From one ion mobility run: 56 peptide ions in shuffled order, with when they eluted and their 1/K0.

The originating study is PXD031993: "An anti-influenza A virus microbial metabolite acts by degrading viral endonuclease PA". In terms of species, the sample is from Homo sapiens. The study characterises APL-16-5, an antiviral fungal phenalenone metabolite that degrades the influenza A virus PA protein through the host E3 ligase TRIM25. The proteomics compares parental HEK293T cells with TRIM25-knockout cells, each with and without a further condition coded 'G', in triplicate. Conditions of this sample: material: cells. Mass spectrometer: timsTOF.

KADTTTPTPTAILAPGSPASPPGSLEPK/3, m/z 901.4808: 53.3 min, 1/K0 1.042
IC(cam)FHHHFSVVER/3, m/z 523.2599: 21.7 min, 1/K0 0.866
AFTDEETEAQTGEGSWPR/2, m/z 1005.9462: 39.7 min, 1/K0 1.156
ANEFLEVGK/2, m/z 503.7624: 35.0 min, 1/K0 0.842
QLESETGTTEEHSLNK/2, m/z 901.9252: 12.2 min, 1/K0 1.188
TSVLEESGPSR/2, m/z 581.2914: 17.6 min, 1/K0 0.864
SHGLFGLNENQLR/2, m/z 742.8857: 43.5 min, 1/K0 1.030
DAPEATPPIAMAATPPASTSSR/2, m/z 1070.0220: 48.8 min, 1/K0 1.234
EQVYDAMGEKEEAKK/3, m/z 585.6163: 12.3 min, 1/K0 0.839
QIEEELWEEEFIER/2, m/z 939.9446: 73.3 min, 1/K0 1.132
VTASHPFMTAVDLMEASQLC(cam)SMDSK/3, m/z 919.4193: 76.8 min, 1/K0 1.026
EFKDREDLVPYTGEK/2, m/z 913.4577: 29.8 min, 1/K0 1.118
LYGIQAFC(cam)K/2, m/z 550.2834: 48.3 min, 1/K0 0.883
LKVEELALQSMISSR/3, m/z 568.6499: 62.0 min, 1/K0 0.824
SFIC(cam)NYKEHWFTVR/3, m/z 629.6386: 49.5 min, 1/K0 0.868
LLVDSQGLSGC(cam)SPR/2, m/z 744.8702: 37.6 min, 1/K0 1.019
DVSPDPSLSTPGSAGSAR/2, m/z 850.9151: 29.5 min, 1/K0 1.074
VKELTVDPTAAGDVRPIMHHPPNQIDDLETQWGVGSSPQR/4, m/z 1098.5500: 57.1 min, 1/K0 1.094
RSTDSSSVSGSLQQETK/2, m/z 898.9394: 11.6 min, 1/K0 1.104
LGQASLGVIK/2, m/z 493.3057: 35.4 min, 1/K0 0.860
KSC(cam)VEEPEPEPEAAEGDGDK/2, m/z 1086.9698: 15.8 min, 1/K0 1.181
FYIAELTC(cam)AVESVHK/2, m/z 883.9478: 68.1 min, 1/K0 1.184
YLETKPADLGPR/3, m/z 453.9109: 24.5 min, 1/K0 0.773
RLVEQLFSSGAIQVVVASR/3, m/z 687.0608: 70.5 min, 1/K0 0.974
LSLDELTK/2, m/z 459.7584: 45.1 min, 1/K0 0.810
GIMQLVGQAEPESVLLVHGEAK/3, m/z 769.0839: 73.3 min, 1/K0 1.042
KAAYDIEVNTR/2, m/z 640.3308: 22.1 min, 1/K0 0.944
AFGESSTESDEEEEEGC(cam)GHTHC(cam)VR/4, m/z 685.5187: 13.5 min, 1/K0 0.922
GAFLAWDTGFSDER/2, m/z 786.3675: 69.8 min, 1/K0 1.047
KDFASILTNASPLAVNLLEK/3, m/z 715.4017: 81.9 min, 1/K0 0.920
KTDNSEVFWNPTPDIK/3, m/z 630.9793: 50.4 min, 1/K0 0.870
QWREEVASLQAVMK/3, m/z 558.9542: 54.0 min, 1/K0 0.793
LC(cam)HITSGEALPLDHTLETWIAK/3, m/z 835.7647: 69.0 min, 1/K0 0.978
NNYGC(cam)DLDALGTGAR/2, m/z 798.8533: 39.3 min, 1/K0 1.042
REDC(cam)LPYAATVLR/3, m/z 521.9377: 45.9 min, 1/K0 0.845
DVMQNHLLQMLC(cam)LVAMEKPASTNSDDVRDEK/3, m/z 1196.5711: 81.0 min, 1/K0 1.184
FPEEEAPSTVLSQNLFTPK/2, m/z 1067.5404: 72.8 min, 1/K0 1.217
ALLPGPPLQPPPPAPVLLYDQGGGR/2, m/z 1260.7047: 82.6 min, 1/K0 1.336
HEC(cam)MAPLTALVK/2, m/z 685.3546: 46.7 min, 1/K0 0.994
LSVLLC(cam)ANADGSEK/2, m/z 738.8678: 43.7 min, 1/K0 1.022
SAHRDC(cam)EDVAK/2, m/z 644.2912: 6.2 min, 1/K0 0.940
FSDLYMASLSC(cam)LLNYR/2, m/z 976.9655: 87.2 min, 1/K0 1.180
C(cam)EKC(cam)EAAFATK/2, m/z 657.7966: 9.8 min, 1/K0 0.965
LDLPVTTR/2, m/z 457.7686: 38.2 min, 1/K0 0.824
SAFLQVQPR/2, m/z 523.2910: 35.6 min, 1/K0 0.860
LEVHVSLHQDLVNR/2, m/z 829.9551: 37.5 min, 1/K0 1.105
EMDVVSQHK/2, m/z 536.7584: 9.8 min, 1/K0 0.874
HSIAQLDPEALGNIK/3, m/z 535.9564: 48.8 min, 1/K0 0.868
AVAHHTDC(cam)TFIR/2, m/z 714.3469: 11.9 min, 1/K0 1.007
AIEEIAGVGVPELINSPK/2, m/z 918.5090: 71.2 min, 1/K0 1.164
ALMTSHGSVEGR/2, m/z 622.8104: 10.8 min, 1/K0 0.962
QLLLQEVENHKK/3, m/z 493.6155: 27.8 min, 1/K0 0.794
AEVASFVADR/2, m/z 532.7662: 31.8 min, 1/K0 0.881
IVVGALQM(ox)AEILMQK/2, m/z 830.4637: 76.8 min, 1/K0 1.157
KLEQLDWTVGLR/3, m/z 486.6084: 56.3 min, 1/K0 0.787
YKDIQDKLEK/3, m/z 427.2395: 10.8 min, 1/K0 0.756